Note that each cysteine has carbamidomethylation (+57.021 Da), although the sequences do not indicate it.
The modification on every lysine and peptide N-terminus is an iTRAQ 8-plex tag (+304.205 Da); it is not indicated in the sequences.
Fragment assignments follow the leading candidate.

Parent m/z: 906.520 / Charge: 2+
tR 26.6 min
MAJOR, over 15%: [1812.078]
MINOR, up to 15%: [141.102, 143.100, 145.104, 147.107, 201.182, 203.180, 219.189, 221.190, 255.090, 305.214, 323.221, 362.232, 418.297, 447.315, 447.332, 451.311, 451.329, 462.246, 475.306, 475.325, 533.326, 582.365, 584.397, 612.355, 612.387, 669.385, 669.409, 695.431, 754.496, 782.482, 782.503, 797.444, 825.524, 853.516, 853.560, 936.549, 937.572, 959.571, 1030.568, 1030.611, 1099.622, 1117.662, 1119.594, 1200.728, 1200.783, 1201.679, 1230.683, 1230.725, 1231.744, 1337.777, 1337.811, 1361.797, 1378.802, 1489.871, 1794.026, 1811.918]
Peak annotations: y1 at 451.311 | y2 at 582.365 | y3 at 695.431 | y5 at 959.571 | y6 at 1030.611 | y8 at 1200.728 | y9 at 1337.777 | y9 2+ at 669.385 | b1 at 362.232 | b2 at 475.325 | b3 at 612.387 | b4 at 669.409 | b5 at 782.482 | b6 at 853.516 | b8 at 1117.662 | b9 at 1230.725 | b7-H2O at 936.549 | b8-H2O at 1099.622 | a2 at 447.315 | a3 at 584.397 | a5 at 754.496 | parent at 1812.078 | whole tag at 305.214
Call: GIHGLATYIMK, probability 99%
Modifications: only the fixed ones

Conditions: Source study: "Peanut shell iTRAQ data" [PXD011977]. Material from Arachis hypogaea was analysed. Recorded for this sample: run type: fraction series; material: shell; extract: high-pH reversed-phase peptide fraction; itraq channels: mixed treatment conditions. The sample was digested using trypsin. MS/MS acquired on TripleTOF 5600.